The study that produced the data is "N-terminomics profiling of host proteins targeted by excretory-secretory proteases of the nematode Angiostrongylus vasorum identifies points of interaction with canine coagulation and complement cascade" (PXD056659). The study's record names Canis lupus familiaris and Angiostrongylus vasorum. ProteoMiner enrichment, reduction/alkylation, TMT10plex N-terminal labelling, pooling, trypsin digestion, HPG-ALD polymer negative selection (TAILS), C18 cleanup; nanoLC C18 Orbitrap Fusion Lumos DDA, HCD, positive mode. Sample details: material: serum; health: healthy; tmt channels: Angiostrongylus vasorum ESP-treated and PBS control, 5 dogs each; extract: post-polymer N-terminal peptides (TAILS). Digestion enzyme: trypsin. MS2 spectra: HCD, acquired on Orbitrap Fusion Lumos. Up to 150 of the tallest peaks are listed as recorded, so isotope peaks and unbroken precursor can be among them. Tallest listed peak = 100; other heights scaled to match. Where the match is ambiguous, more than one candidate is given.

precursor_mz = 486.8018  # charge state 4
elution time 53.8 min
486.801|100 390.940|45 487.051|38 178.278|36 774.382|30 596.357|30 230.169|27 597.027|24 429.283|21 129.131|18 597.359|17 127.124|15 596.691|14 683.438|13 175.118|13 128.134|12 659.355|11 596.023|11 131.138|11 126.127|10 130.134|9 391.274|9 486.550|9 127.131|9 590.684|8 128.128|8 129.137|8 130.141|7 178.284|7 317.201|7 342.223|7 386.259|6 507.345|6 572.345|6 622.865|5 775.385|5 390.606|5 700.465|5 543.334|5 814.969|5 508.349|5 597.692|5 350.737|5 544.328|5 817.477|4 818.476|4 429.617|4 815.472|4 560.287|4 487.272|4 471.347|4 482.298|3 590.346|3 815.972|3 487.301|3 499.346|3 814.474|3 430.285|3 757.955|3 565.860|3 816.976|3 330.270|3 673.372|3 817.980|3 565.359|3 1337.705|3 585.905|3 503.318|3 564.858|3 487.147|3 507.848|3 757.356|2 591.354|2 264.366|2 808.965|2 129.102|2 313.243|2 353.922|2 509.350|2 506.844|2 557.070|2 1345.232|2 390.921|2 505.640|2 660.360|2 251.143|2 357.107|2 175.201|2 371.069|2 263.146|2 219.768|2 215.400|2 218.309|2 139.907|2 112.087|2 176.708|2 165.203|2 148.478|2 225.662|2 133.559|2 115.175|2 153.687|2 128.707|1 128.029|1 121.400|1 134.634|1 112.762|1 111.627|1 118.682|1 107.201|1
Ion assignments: 112.087 [immonium R-NH3] | 126.127 [reporter] | 127.124 [reporter] | 127.131 [reporter] | 128.128 [reporter] | 128.134 [reporter] | 129.131 [reporter] | 129.137 [reporter] | 130.134 [reporter] | 130.141 [reporter] | 131.138 [reporter] | 175.118 [y1] | 230.169 [intact tag] | 317.201 [b1] | 342.223 [y4-NH3++] | 350.737 [y4++] | 390.940 [y6+++] | 391.274 [y6+++ M+1] | 429.283 [y7+++] | 429.617 [y7+++ M+1] | 471.347 [int. LK[TMT6plex]] | 482.298 [precursor-H2O++++] | 486.801 [precursor++++] | 487.051 [precursor++++ M+1] | 487.301 [precursor++++ M+2] | 505.640 [y9+++] | 543.334 [y10+++] | 544.328 [b3] | 585.905 [y6++] | 622.865 [b7++] | 659.355 [b4] | 660.360 [b4 M+1] | 683.438 [y4-NH3] | 700.465 [y4] | 757.356 [b5-NH3] | 757.955 [y9++] | 774.382 [b5] | 775.385 [b5 M+1]
Candidate: [TMT6plex]-SLNDDLK[TMT6plex]PAK[TMT6plex]R
Confidence: 0.99
PTMs: a TMT 6/10/11-plex tag on the N-terminus, a TMT 6/10/11-plex tag on K7 and a TMT 6/10/11-plex tag on K10; Molecular formula: C77[13C]12H153N20[15N]3O24; Calculated mass: 1943.1772 Da; Precursor mass error: +0.4 ppm; Matched intensity: 60%; Precursor neutral mass: 1943.178 Da; Residues whose order the peaks leave open: L6-K7, P8-K10